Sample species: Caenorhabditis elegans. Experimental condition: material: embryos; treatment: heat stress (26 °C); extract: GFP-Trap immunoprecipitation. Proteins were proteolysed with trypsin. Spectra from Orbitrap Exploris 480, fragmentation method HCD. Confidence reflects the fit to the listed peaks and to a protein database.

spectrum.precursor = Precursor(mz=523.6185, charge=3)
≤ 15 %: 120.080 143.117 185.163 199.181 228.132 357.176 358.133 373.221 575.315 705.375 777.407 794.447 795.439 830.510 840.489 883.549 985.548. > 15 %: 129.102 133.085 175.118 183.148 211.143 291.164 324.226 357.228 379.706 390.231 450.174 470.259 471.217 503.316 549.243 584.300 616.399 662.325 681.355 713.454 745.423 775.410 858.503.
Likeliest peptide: LNDQLPLIIVC(+57.02)DR
Probability: 0.99
Mods: carbamidomethylation on C11
Elemental formula: C68H117N19O21S
Precursor mass error: -3.5 ppm
Share of listed intensity explained: 38%
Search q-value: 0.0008
Taxon: Caenorhabditis elegans
Peak identities: y1 = 175.118, y3 = 450.174, y4 = 549.243, y5 = 662.325, y6 = 775.410, y8 = 985.548, b2 = 228.132, b4 = 471.217, b5 = 584.300, b6 = 681.355, b7-NH3 = 777.407, internal LPL = 324.226, internal DQL = 357.176, internal NDQ = 358.133